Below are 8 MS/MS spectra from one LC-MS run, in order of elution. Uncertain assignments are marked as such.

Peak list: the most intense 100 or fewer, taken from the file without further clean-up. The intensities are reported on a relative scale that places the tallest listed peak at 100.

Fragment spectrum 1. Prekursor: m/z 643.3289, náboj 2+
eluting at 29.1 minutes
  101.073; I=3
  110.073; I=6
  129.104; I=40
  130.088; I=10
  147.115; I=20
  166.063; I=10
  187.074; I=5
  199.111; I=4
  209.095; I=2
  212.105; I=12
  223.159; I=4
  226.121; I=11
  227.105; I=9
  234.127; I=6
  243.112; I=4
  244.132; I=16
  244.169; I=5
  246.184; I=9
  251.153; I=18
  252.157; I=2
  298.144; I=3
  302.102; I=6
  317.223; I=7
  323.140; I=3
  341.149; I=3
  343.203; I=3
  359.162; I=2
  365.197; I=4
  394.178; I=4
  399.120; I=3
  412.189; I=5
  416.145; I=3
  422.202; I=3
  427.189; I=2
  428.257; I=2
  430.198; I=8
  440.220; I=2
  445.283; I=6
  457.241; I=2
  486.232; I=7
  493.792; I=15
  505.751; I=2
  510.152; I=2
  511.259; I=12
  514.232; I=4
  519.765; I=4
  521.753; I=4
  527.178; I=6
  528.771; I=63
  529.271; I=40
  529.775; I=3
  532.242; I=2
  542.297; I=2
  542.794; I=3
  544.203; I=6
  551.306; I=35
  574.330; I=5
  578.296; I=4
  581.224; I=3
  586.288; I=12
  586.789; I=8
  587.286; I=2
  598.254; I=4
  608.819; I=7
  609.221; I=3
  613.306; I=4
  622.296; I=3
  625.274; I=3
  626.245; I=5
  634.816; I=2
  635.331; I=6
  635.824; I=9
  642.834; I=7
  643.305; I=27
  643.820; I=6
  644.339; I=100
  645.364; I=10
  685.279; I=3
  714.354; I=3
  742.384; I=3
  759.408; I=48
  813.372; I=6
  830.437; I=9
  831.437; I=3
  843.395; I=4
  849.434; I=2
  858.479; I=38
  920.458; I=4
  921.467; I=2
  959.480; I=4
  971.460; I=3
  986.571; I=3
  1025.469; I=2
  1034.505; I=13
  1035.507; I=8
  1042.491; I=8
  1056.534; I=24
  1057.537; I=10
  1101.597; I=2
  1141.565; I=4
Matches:
#1 IHNANLSEQMK as its M+1 isotope [0.85]
Peak annotations: 101.073: imm(Q), 110.073: imm(H), 129.104: y(1)-H2O, 130.088: y(1)-NH3, 147.115: y(1), 223.159: a(2), 251.153: b(2), 252.157: b(2) isotope, 365.197: b(3), 440.220: b(8)++, 586.288: y(10)++, 586.789: y(10)++ isotope, 587.286: y(10)++ 2nd isotope, 622.296: y(5), 920.458: y(8), 921.467: y(8) isotope, 1034.505: y(9), 1035.507: y(9) isotope

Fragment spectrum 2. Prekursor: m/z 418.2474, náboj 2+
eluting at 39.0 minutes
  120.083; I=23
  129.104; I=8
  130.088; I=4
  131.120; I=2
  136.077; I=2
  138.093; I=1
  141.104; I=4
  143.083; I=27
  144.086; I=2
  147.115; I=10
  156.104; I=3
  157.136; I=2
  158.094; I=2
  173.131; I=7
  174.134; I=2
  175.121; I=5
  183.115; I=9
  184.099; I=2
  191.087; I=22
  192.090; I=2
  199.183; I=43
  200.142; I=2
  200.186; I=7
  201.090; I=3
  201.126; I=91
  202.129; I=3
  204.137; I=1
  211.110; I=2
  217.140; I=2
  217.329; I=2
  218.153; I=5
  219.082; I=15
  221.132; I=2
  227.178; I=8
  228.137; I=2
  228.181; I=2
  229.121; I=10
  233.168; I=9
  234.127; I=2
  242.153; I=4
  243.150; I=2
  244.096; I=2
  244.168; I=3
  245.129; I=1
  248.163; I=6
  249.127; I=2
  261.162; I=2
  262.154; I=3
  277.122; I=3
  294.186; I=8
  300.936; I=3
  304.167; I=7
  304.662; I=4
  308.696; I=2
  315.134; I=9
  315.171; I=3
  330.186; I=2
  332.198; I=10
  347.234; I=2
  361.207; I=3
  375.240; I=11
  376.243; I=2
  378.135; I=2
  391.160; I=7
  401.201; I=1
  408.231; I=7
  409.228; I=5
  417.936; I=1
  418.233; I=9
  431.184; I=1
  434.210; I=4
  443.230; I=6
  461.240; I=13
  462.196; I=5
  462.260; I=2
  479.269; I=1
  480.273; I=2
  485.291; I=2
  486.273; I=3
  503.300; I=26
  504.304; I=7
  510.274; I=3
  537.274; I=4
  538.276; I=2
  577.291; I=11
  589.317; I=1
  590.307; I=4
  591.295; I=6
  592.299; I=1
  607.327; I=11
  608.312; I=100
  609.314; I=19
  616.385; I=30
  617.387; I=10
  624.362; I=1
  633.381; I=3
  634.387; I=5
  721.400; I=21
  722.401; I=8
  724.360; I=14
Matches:
#1 LLAENFK as its M+1 isotope [0.99]
Peak annotations: 120.083: imm(F), 129.104: y(1)-H2O, 130.088: y(1)-NH3, 147.115: y(1), 199.183: a(2), 200.186: a(2) isotope, 227.178: b(2), 228.181: b(2) isotope, 294.186: y(2), 304.662: y(5)++, 315.134: int AEN, 361.207: y(6)++, 408.231: y(3), 409.228: prec-NH3++, 537.274: y(4), 538.276: y(4) isotope, 590.307: y(5)-H2O, 608.312: y(5), 609.314: y(5) isotope, 721.400: y(6), 722.401: y(6) isotope

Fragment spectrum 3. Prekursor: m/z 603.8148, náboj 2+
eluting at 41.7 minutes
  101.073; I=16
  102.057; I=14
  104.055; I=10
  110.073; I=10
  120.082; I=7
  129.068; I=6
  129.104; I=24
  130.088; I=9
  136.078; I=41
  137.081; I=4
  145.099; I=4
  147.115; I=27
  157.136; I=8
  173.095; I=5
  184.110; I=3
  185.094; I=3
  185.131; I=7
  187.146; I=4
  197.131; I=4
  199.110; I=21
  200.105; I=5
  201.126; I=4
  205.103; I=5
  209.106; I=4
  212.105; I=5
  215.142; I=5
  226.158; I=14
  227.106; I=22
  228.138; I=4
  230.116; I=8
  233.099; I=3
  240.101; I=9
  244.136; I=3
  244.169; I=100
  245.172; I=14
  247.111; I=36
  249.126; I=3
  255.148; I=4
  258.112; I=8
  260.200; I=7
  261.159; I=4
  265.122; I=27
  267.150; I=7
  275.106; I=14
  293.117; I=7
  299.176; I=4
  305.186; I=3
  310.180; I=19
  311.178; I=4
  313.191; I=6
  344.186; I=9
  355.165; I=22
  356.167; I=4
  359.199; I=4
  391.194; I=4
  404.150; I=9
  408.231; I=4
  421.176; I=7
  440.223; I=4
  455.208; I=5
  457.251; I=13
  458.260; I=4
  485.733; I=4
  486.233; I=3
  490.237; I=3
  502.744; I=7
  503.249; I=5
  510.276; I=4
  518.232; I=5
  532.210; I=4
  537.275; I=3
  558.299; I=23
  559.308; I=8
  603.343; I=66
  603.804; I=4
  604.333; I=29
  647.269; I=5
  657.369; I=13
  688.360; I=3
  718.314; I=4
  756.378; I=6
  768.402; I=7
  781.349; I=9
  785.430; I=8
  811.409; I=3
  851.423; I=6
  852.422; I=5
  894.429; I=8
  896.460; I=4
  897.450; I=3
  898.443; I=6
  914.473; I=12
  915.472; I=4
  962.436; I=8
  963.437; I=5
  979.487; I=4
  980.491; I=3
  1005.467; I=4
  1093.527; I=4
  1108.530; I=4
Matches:
#1 LAQLDEEFNK [0.90]
Peak annotations: 101.073: imm(Q), 102.057: imm(E), 120.082: imm(F), 129.104: y(1)-H2O, 130.088: y(1)-NH3, 147.115: y(1), 157.136: a(2), 185.131: b(2), 244.136: y(2)-NH3, 261.159: y(2), 313.191: b(3), 408.231: y(3), 502.744: y(8)-H2O++, 503.249: y(8)-H2O++ isotope, 537.275: y(4), 781.349: y(6), 894.429: y(7), 1005.467: y(8)-NH3, 1093.527: y(9)

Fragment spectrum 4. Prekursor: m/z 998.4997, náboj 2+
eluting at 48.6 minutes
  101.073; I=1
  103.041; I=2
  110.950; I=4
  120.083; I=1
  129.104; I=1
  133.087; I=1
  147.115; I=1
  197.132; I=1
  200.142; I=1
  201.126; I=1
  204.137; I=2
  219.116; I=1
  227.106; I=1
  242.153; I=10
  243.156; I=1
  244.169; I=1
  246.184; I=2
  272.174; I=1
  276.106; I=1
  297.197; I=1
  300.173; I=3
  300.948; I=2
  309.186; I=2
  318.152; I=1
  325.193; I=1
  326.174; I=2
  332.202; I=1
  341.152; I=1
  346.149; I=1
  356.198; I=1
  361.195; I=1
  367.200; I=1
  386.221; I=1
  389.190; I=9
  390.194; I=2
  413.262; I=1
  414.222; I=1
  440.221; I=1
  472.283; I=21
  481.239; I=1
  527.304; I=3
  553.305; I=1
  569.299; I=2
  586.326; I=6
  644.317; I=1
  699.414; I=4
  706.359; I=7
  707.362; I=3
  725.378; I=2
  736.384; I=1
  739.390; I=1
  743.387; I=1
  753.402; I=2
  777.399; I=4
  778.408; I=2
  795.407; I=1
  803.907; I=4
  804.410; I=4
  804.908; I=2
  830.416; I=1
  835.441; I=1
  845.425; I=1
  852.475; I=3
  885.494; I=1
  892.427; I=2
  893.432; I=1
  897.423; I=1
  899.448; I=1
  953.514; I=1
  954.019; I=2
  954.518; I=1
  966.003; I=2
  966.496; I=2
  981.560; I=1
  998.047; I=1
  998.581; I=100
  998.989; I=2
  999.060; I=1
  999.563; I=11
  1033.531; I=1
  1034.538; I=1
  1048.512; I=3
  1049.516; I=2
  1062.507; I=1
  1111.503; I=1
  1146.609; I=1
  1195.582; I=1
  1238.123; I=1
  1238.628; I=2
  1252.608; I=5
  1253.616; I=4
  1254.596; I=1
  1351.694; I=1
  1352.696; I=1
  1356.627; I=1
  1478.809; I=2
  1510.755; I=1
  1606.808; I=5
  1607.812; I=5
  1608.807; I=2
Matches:
#1 AGIM(ox)PGTVGFGVDAPQNYGK as its M+1 isotope [0.99]
Peak annotations: 101.073: a(2), 120.083: imm(F), 129.104: y(1)-H2O, 147.115: y(1), 204.137: y(2), 242.153: b(3), 243.156: b(3) isotope, 318.152: int GIM(ox), 325.193: b(4)-CH4SO, 361.195: a(4), 367.200: y(3), 389.190: b(4), 390.194: b(4) isotope, 481.239: y(4), 644.317: b(7), 706.359: y(6), 707.362: y(6) isotope, 725.378: b(8)-H2O, 743.387: b(8), 777.399: y(7), 778.408: y(7) isotope, 803.907: y(16)++, 804.410: y(16)++ isotope, 804.908: y(16)++ 2nd isotope, 892.427: y(8), 893.432: y(8) isotope, 966.003: prec-CH4SO++, 1048.512: y(10), 1049.516: y(10) isotope, 1195.582: y(11), 1252.608: y(12), 1253.616: y(12) isotope, 1351.694: y(13), 1352.696: y(13) isotope, 1606.808: y(16), 1607.812: y(16) isotope, 1608.807: y(16) 2nd isotope

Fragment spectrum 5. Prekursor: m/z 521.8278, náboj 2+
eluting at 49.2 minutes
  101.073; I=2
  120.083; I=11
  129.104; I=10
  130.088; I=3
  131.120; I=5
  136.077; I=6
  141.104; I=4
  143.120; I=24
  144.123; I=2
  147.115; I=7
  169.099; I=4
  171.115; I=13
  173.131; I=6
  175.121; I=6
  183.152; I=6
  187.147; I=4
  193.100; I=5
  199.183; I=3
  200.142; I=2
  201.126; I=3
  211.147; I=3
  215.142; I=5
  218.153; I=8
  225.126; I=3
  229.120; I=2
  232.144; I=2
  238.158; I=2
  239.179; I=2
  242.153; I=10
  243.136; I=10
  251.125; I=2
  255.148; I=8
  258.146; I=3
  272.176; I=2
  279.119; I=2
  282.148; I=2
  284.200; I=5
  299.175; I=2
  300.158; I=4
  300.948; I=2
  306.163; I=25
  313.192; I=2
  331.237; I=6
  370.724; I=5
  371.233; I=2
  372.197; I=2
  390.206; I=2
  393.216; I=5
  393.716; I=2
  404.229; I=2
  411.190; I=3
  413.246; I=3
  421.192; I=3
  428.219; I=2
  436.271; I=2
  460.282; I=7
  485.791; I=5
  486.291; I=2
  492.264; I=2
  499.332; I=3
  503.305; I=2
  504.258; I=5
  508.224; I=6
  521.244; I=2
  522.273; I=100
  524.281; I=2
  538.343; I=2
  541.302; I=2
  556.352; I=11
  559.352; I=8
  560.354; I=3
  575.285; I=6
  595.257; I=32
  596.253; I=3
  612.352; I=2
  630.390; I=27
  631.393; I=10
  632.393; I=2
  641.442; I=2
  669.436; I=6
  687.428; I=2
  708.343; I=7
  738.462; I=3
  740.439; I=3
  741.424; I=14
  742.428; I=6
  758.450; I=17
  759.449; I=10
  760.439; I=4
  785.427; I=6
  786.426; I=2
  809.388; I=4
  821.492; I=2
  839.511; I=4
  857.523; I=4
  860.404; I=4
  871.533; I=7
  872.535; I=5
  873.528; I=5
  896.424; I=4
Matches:
#1 GLIQAVEIAK as its M+1 isotope [0.99]
Peak annotations: 101.073: imm(Q), 129.104: y(1)-H2O, 130.088: y(1)-NH3, 143.120: a(2), 144.123: a(2) isotope, 147.115: y(1), 171.115: b(2), 200.142: y(2)-H2O, 201.126: y(2)-NH3, 218.153: y(2), 282.148: int AVE-H2O, 284.200: b(3), 299.175: int QAV, 300.158: int AVE, 313.192: int IQA, 331.237: y(3), 370.724: y(7)-H2O++, 413.246: int AVEI, 428.219: int QAVE, 436.271: y(8)++, 460.282: y(4), 559.352: y(5), 560.354: y(5) isotope, 630.390: y(6), 631.393: y(6) isotope, 632.393: y(6) 2nd isotope, 740.439: y(7)-H2O, 741.424: y(7)-NH3, 742.428: y(7)-NH3 isotope, 758.450: y(7), 759.449: y(7) isotope, 871.533: y(8), 872.535: y(8) isotope

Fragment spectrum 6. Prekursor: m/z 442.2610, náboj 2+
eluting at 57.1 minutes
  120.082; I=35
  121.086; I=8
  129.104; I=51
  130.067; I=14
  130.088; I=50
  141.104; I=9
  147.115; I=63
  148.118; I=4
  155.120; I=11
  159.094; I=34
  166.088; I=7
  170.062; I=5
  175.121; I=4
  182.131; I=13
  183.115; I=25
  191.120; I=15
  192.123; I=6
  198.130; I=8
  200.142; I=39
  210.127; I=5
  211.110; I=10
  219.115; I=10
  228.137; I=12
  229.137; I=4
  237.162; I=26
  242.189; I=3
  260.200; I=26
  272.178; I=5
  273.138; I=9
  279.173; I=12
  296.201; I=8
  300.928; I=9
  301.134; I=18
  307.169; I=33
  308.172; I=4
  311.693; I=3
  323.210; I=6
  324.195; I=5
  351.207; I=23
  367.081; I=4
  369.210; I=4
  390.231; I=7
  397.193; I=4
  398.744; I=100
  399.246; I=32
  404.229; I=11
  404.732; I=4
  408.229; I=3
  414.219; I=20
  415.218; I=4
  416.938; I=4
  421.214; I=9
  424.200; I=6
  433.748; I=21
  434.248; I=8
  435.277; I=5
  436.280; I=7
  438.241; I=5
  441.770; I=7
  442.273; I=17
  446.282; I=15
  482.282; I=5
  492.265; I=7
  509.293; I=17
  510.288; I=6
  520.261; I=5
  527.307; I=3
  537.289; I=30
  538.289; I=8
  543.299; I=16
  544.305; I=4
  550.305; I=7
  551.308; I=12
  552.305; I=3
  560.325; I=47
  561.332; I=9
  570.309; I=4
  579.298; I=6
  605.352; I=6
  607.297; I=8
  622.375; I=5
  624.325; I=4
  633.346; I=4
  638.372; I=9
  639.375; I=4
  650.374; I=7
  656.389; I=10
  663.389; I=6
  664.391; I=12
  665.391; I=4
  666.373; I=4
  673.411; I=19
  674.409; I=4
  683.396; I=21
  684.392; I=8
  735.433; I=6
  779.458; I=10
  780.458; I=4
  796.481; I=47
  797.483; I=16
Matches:
#1 N(-nh3)ILNWLK [0.40]
#2 NILN(-nh3)WLK [0.25]
The peaks do not settle the modification site.
Peak annotations under the best match: 129.104: y(1)-H2O, 130.088: y(1)-NH3, 147.115: y(1), 148.118: y(1) isotope, 159.094: imm(W), 183.115: a(2), 211.110: b(2), 242.189: y(2)-H2O, 260.200: y(2), 296.201: a(3), 307.169: b(3)-NH3, 308.172: b(3)-NH3 isotope, 324.195: b(3), 414.219: int LNW, 421.214: b(4)-NH3, 433.748: prec-NH3++, 434.248: prec-NH3++ isotope, 438.241: b(4), 446.282: y(3), 527.307: int ILNW, 543.299: y(4)-NH3, 544.305: y(4)-NH3 isotope, 560.325: y(4), 561.332: y(4) isotope, 607.297: b(5)-NH3, 624.325: b(5), 656.389: y(5)-NH3, 673.411: y(5), 674.409: y(5) isotope

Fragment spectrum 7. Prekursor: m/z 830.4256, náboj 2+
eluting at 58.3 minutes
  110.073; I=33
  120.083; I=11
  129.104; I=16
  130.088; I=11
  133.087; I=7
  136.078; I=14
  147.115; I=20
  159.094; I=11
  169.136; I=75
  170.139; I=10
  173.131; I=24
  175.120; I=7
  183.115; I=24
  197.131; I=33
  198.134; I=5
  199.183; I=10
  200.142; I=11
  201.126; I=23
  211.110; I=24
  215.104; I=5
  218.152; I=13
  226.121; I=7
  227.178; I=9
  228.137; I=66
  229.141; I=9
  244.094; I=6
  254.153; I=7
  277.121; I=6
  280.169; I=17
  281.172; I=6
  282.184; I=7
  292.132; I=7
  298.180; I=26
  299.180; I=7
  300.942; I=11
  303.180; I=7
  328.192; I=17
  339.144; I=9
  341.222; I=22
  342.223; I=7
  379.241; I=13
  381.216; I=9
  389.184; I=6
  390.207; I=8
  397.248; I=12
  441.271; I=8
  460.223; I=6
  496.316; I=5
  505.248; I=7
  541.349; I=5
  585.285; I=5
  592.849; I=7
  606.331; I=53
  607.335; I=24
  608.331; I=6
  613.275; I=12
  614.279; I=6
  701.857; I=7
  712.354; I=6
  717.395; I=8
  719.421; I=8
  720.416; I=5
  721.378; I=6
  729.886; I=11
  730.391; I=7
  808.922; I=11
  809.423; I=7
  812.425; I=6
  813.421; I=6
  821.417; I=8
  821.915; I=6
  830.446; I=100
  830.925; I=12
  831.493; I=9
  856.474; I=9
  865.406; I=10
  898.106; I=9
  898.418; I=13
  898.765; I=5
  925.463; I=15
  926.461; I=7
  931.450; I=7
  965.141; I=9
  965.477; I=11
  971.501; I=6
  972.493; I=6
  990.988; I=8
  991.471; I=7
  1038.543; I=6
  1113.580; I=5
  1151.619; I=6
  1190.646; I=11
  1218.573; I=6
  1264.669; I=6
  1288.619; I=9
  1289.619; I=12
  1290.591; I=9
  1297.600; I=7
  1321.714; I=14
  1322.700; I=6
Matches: no confident match

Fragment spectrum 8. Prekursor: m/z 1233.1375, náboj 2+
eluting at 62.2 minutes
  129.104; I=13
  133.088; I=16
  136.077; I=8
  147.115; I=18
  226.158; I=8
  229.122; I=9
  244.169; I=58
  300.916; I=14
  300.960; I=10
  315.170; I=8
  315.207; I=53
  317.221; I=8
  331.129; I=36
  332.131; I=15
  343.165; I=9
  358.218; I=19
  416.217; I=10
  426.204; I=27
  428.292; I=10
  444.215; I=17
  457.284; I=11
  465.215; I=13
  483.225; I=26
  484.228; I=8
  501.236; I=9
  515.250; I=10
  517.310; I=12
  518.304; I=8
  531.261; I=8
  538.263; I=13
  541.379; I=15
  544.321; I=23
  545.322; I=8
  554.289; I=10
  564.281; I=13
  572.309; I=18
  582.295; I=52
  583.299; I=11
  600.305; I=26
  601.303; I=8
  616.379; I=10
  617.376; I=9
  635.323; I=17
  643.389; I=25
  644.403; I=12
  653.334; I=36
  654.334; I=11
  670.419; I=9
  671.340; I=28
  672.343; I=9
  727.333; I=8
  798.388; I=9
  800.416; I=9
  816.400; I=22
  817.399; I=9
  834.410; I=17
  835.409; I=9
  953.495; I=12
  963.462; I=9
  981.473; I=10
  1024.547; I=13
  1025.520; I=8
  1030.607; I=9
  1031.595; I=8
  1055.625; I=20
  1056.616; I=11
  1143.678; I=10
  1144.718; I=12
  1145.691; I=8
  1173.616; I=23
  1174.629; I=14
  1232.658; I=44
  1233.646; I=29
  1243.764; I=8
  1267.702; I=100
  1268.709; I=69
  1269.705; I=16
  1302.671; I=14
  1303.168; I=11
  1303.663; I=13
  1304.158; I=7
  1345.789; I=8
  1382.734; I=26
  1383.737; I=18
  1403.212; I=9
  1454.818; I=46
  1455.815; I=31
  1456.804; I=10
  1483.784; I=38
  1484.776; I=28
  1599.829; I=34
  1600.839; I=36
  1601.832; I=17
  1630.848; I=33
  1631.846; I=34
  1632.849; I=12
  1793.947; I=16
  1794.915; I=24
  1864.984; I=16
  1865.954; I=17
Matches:
#1 N(deam)GLGTGVAYFTDPDGTNLELIAPK as its M+1 isotope [0.90]
Peak annotations: 129.104: y(1)-H2O, 136.077: imm(Y), 147.115: y(1), 226.158: y(2)-H2O, 244.169: y(2), 315.170: a(4), 315.207: y(3), 343.165: b(4), 416.217: a(5), 426.204: b(5)-H2O, 428.292: y(4), 444.215: b(5), 483.225: b(6)-H2O, 484.228: b(6)-H2O isotope, 501.236: b(6), 541.379: y(5), 572.309: a(7), 582.295: b(7)-H2O, 583.299: b(7)-H2O isotope, 600.305: b(7), 601.303: b(7) isotope, 653.334: b(8)-H2O, 654.334: b(8)-H2O isotope, 670.419: y(6), 671.340: b(8), 672.343: b(8) isotope, 816.400: b(9)-H2O, 817.399: b(9)-H2O isotope, 834.410: b(9), 835.409: b(9) isotope, 963.462: b(10)-H2O, 981.473: b(10), 1055.625: y(10), 1267.702: y(12), 1268.709: y(12) isotope, 1269.705: y(12) 2nd isotope, 1382.734: y(13), 1383.737: y(13) isotope, 1483.784: y(14), 1484.776: y(14) isotope, 1630.848: y(15), 1631.846: y(15) isotope, 1632.849: y(15) 2nd isotope

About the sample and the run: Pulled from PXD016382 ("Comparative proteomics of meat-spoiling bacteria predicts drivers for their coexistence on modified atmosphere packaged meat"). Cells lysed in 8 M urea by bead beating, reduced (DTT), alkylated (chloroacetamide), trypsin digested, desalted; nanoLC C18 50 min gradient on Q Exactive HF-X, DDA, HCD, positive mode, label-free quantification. Sample conditions: material: bacterial cells; medium: meat simulation medium; time: exponential growth phase. The protein sample was treated with trypsin for digestion. Fragmentation was carried out by HCD, with Q Exactive HF-X as the instrument.